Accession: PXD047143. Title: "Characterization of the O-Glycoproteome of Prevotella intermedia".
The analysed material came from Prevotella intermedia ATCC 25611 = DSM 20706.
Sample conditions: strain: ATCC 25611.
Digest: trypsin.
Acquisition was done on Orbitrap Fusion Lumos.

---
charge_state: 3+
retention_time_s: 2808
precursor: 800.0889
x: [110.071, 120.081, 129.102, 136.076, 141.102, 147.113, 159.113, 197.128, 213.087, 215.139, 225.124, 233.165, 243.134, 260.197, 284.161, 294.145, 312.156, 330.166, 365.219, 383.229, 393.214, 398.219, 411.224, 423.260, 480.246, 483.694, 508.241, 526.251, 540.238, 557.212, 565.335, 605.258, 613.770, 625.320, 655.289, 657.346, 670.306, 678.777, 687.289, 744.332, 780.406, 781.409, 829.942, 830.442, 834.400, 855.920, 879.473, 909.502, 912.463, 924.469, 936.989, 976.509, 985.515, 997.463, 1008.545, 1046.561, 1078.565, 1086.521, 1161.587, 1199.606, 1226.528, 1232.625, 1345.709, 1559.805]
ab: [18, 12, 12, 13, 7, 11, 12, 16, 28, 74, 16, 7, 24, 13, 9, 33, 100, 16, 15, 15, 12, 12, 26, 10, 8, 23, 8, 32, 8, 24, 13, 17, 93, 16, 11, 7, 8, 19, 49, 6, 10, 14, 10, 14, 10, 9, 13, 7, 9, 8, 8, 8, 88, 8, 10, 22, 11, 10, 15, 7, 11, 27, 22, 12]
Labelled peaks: 147.113 [y1] | 260.197 [y2] | 423.260 [y3] | 565.335 [y5] | 781.409 [y7] | 909.502 [y8] | 1046.561 [y9] | 1161.587 [y10] | 1232.625 [y11] | 1345.709 [y12] | 1559.805 [y14] | 780.406 [y14(2+)] | 829.942 [y15(2+)] | 879.473 [y16(2+)] | 936.989 [y17(2+)] | 985.515 [y18(2+)] | 1078.565 [y20(2+)] | 243.134 [b2] | 330.166 [b3] | 129.102 [y1-H2O] | 976.509 [y18-H2O(2+)] | 225.124 [b2-H2O] | 312.156 [b3-H2O] | 411.224 [b4-H2O] | 215.139 [a2] | 197.128 [int. VP] | 213.087 [int. PD] | 284.161 [int. SVP] | 526.251 [int. PDVVD] | 625.320 [int. PDVVDV] | 110.071 [imm. H] | 136.076 [imm. Y] | 830.442 [y15(2+)+i]
Putative peptide: EISVPDVVDVLADHKTDAAYLK [very strong, 99%]
Modified residues: none | Elemental formula: C107H172N26O36 | Error: +0.9 ppm | Bond coverage: 17 of 21 | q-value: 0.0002 | Termini: one end was not made by the enzyme | Order not shown by the fragments: E1-I2, D9-V10, T16-D17